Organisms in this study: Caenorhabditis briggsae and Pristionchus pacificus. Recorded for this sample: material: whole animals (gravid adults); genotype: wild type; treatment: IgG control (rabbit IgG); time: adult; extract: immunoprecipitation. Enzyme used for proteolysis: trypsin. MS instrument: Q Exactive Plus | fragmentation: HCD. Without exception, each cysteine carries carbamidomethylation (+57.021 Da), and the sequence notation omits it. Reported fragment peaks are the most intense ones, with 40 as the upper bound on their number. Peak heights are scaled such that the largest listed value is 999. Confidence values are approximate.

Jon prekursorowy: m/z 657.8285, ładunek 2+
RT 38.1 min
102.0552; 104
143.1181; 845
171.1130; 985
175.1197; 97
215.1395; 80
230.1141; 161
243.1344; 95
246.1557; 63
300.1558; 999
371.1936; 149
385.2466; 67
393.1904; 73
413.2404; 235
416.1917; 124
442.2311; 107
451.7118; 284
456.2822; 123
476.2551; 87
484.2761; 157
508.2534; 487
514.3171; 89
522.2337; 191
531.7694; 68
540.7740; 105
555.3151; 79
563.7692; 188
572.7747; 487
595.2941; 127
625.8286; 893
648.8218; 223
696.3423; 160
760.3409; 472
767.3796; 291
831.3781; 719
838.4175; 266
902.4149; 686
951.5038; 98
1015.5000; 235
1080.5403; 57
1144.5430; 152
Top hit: GIELAATHEM[Oxidation]AR (0.99)
Elemental formula: C54H91N17O19S
Calculated mass: 1313.6398 Da
Precursor error: +2.0 ppm
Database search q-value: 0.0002
Stretches of unproven order: G1-I2, T7-H8
Ions assigned:
- 300.1558: b3
- 171.1130: b2
- 625.8286: precursor-CH4SO++
- 143.1181: a2
- 831.3781: y7
- 902.4149: y8
- 508.2534: y9++
- 572.7747: y10++
- 760.3409: y6
- 767.3796: y7-CH4SO
- 451.7118: y8++
- 838.4175: y8-CH4SO
- 413.2404: b4
- 1015.5000: y9
- 648.8218: precursor-H2O++
- 522.2337: y4
- 563.7692: y10-H2O++
- 696.3423: y6-CH4SO
- 484.2761: b5
- 1144.5430: y10
- 595.2941: y5-CH4SO
- 416.1917: y7++
- 456.2822: a5
- 540.7740: y10-CH4SO++
- 102.0552: E immonium
- 951.5038: y9-CH4SO
- 175.1197: y1
- 243.1344: internal-IE
- 476.2551: y9-CH4SO++
- 215.1395: internal-IE-CO
- 555.3151: b6
- 393.1904: y3
- 385.2466: a4
- 246.1557: y2
- 1080.5403: y10-CH4SO